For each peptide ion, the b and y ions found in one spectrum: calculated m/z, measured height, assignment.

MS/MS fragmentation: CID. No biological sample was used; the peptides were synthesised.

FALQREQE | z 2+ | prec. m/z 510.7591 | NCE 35
148.060	40	y1
219.113	599	b2
276.119	80	y2
332.197	190	b3
345.164	10	y5++
373.203	50	b6++
401.706	999	y6++
405.162	40	y3
437.225	809	y7++
460.255	150	b4
561.263	500	y4
616.357	180	b5
689.321	649	y5
745.399	280	b6
802.405	869	y6
873.458	370	b7

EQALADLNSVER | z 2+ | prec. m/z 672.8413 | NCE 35
258.108	40	b2
304.162	120	y2
329.146	70	b3
403.230	80	y3
442.230	60	b4
490.262	180	y4
508.772	40	y9++
513.267	90	b5
544.291	80	y10++
604.305	370	y5
608.320	30	y11++
628.294	60	b6
717.389	280	y6
741.378	60	b7
832.416	879	y7
855.421	30	b8
903.453	999	y8
942.453	20	b9
1016.537	230	y9
1041.521	20	b10
1087.574	200	y10
1170.564	30	b11

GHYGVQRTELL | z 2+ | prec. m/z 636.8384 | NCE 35
195.088	100	b2
245.186	20	y2
316.192	30	y5++
358.151	140	b3
399.704	10	b7++
415.172	719	b4
450.228	30	b8++
458.267	20	y8++
475.276	40	y4
514.241	250	b5
514.749	420	b9++
539.798	30	y9++
571.291	999	b10++
608.328	110	y10++
631.377	30	y5
642.299	10	b6
759.436	160	y6
798.401	50	b7
858.504	60	y7
899.448	30	b8
915.526	360	y8
1028.491	150	b9
1078.589	430	y9

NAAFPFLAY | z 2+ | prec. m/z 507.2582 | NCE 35
182.081	490	y1
186.087	40	b2
253.118	380	y2
257.124	50	b3
366.202	30	y3
404.193	290	b4
501.246	20	b5
610.324	589	y5
648.314	40	b6
757.392	70	y6
761.398	549	b7
828.429	40	y7
832.435	999	b8

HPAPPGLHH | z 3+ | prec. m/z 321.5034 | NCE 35
147.071	20	y2++
156.077	170	y1
202.108	110	b4++
203.614	70	y3++
235.119	170	b2
250.634	200	b5++
279.145	100	b6++
280.651	210	y5++
293.136	140	y2
306.156	799	b3
329.177	549	y6++
335.687	20	b7++
364.696	120	y7++
403.209	969	b4
404.217	420	b8++
406.220	210	y3
413.222	909	y8++
463.241	999	y4
500.262	60	b5
557.283	120	b6
560.294	569	y5
657.347	90	y6
670.367	30	b7

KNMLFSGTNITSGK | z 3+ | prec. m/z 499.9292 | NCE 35
147.113	10	y1
187.596	30	b3++
204.134	50	y2
243.145	30	b2
244.138	40	b4++
253.153	30	y5++
291.166	210	y3
310.174	80	y6++
317.673	60	b5++
360.698	80	y7++
361.189	110	b6++
374.186	180	b3
389.699	130	b7++
392.214	999	y4
432.725	190	y9++
440.223	250	b8++
487.270	300	b4
497.245	10	b9++
505.298	250	y5
506.259	80	y10++
553.787	460	b10++
562.801	60	y11++
604.311	150	b11++
619.341	470	y6
628.321	60	y12++
634.338	340	b5
647.827	70	b12++
676.337	50	b13++
685.343	50	y13++
720.389	70	y7
721.370	230	b6
777.410	50	y8
778.392	90	b7
864.442	20	y9
879.439	50	b8
993.482	40	b9

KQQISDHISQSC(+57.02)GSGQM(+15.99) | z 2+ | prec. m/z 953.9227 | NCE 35
351.133	31	y3
385.219	16	b3
438.165	31	y4
495.187	78	y5
498.303	62	b4
585.336	31	b5
655.217	125	y6
700.362	265	b6
706.833	47	b12++
735.344	31	b13++
742.249	265	y7
761.817	16	y14++
778.860	94	b14++
807.370	94	b15++
837.421	187	b7
870.308	94	y8
871.400	999	b16++
889.875	47	y16++
1037.537	156	b9
1070.424	78	y10
1165.596	343	b10
1207.483	234	y11
1252.628	140	b11
1322.510	78	y12
1409.542	125	y13
1412.659	109	b12
1469.680	47	b13
1522.626	47	y14
1556.712	62	b14
1613.734	31	b15
1650.685	16	y15

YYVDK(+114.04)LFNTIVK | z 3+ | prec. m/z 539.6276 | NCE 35
246.181	50	y2
287.682	10	y5++
327.134	420	b2
359.265	40	y3
361.216	170	y6++
392.187	50	b5++
417.758	100	y7++
426.202	300	b3
448.729	180	b6++
460.313	110	y4
522.263	280	b7++
574.356	549	y5
579.285	60	b8++
596.340	220	y9++
629.809	20	b9++
645.874	999	y10++
686.351	70	b10++
721.424	869	y6
727.406	340	y11++
735.885	80	b11++
783.367	70	b5
834.508	110	y7
896.451	140	b6
1043.520	10	b7

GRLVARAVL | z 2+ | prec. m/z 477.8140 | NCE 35
214.130	86	b2
231.170	86	y2
327.214	200	b3
362.732	171	b7++
412.267	542	b8++
426.282	57	b4
449.303	999	y8++
458.309	86	y4
497.319	57	b5
529.346	143	y5
628.414	171	y6
724.458	29	b7
741.498	285	y7
823.526	57	b8